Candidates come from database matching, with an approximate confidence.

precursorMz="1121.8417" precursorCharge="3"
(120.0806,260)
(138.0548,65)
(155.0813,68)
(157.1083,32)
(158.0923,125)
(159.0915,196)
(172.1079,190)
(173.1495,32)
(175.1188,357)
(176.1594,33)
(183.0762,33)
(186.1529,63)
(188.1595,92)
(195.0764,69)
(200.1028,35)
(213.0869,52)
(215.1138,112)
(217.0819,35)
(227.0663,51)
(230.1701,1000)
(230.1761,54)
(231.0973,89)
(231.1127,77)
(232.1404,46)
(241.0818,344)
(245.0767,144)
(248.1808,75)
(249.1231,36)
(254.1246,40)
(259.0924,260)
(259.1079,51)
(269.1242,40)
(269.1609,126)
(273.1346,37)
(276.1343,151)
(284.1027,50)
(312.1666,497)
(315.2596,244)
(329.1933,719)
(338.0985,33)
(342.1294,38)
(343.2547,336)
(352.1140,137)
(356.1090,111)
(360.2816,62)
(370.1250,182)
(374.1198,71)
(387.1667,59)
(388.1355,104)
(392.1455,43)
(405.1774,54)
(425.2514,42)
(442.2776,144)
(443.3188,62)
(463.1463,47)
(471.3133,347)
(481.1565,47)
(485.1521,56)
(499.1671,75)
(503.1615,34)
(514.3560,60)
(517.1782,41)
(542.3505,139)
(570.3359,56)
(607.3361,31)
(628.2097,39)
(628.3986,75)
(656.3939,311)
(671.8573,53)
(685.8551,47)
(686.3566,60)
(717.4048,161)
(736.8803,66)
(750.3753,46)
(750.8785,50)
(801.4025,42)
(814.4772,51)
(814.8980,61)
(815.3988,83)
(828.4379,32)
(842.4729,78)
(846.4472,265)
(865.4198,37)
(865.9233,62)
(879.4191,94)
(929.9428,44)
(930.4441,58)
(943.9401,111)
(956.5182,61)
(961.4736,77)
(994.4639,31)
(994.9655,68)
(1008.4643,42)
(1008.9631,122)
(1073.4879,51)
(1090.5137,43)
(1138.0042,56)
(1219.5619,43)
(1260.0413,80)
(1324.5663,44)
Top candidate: (+229.16)-LQANWNREEEEEEEEEEDEFQIPGR, 0.99
Theoretical neutral mass: 3362.5014 Da | Precursor error: +0.6 ppm | Share of listed intensity explained: 79% | Bond coverage: 22 of 24 | From protein: Spartin (Spart, E9PT90) | Organism: Rattus norvegicus
Fragment matches:
120.0806	immonium F
155.0813	internal-PG
157.1083	y1-18
158.0923	y1-17
159.0915	immonium W
172.1079	internal-QA-28
175.1188	y1
200.1028	internal-QA
215.1138	y2-17
217.0819	internal-ED-28
227.0663	internal-ED-18
230.1701	intact tag
231.0973	internal-EE-28
232.1404	y2
241.0818	internal-EE-18
245.0767	internal-ED
259.0924	internal-EE
276.1343	internal-FQ
312.1666	y3-17
315.2596	a1
329.1933	y3
343.2547	b1
356.1090	internal-EED-18
370.1250	internal-EEE-18
374.1198	internal-EED
387.1667	internal-EFQ-18
388.1355	internal-EEE
392.1455	internal-DEF
405.1774	internal-EFQ
425.2514	y4-17
442.2776	y4
443.3188	a2
471.3133	b2
503.1615	internal-EEED
514.3560	a3
517.1782	internal-EEEE
542.3505	b3
570.3359	y5
628.3986	a4
656.3939	b4
685.8551	b9^2+
686.3566	b9^2+ iso1
717.4048	y6
750.3753	b10^2+
750.8785	b10^2+ iso1
814.4772	a5
814.8980	b11^2+
815.3988	b11^2+ iso1
828.4379	y7-18
842.4729	b5
846.4472	y7
879.4191	b12^2+
943.9401	b13^2+
956.5182	b6
961.4736	y8
1008.4643	b14^2+
1073.4879	y9-17
1090.5137	y9
1219.5619	y10

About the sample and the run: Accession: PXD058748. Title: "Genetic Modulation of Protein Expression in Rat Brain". The sample analysed here came from Rattus norvegicus. Sample details: material: whole brain. For digestion, trypsin was used. Fragmentation: HCD; instrument: Orbitrap Fusion.